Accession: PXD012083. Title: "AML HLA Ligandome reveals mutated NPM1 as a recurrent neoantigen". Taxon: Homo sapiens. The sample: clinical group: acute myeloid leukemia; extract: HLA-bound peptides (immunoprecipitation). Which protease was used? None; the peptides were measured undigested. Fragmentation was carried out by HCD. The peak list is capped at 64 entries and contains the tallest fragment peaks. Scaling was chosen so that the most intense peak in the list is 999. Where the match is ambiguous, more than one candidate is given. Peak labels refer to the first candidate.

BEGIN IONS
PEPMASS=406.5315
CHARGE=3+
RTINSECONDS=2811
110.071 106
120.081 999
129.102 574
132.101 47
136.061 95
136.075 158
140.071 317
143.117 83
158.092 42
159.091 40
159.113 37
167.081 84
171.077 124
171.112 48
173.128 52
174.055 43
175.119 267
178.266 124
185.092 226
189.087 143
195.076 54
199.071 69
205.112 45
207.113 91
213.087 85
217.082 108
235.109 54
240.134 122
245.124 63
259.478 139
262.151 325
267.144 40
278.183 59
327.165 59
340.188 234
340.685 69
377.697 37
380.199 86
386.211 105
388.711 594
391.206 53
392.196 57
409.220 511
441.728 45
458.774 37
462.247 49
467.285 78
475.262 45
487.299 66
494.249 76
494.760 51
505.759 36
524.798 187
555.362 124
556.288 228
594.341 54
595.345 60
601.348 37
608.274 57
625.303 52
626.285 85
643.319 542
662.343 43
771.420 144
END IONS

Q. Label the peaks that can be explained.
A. 175.119 (y(1) +R), 262.151 (y(2) +S), 409.220 (y(3) +F), 205.112 (y(3) 2+), 556.288 (y(4) +F), 643.319 (y(5) +S), 771.420 (y(6) +K), 386.211 (y(6) 2+), 494.249 (y(8) 2+ +SE), 158.092 (y(1)-NH3), 245.124 (y(2)-NH3), 391.206 (y(3)-H2O), 392.196 (y(3)-NH3), 377.697 (y(6)-NH3 2+), 441.728 (y(7)-H2O 2+), 213.087 (b(2)-H2O), 171.077 (int TS-H2O), 189.087 (int TS), 199.071 (int SE-H2O), 207.113 (int SF-CO), 217.082 (int SE), 235.109 (int SF), 120.081 (Imm-F)

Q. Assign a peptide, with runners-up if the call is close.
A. ETSEKSFFSR
Probability: 0.99
Lower-ranked matches: n/a

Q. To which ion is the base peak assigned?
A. The ion Imm-F gives the peak at m/z 120.081; it corresponds to the immonium ion of phenylalanine.